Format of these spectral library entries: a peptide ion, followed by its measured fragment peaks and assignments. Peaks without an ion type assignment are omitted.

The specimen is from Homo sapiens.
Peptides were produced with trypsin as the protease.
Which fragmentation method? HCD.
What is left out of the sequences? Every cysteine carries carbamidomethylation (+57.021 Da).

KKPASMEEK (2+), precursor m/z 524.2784
101.108 60 a1
102.055 21 Imm-E
129.102 788 y1-H2O
130.086 86 y1-NH3
141.102 25 internal-PA-CO
147.113 140 y1
169.097 29 internal-PA
239.187 27 b2-H2O
240.170 94 b2-NH3
256.129 38 internal-PAS
257.197 185 b2
258.144 60 y2-H2O
276.156 72 y2
387.186 41 y3-H2O
396.186 80 y7²⁺
405.198 23 y3
451.718 11 y8-NH3²⁺
460.230 90 y8²⁺
515.771 57 prec-NH3²⁺
623.269 55 y5
694.306 46 y6
772.400 12 b7
773.354 43 y7-H2O
791.360 999 y7
901.434 29 b8
919.453 76 y8
Confidence in the match: almost certain, 99%